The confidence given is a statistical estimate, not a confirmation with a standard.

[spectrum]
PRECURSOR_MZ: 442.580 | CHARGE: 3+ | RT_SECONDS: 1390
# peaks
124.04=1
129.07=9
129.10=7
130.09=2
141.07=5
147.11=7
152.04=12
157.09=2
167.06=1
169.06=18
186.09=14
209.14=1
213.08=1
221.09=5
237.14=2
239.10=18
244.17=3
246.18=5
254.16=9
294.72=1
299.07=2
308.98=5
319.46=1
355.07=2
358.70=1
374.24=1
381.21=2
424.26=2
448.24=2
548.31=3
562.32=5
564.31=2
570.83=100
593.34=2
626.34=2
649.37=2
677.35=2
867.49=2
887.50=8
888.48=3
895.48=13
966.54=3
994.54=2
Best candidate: GQPRPLESSQVK [almost certain]
Theoretical neutral mass: 1324.7099 Da
Intensity explained: 65%
Bonds covered: 7 of 11
Assignments: 129.10 = y1-18 | 130.09 = y1-17 | 147.11 = y1 | 169.06 = b2-17 | 186.09 = b2 | 246.18 = y2 | 254.16 = int(PR) | 374.24 = y3 | 381.21 = b7-17^2 | 548.31 = y5 | 562.32 = y10-17^2 | 570.83 = y10^2 | 593.34 = int(PRPLE) | 626.34 = y11-17^2 | 677.35 = y6 | 887.50 = y8

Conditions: The sample material stems from Homo sapiens. For these spectra the fragmentation method was HCD.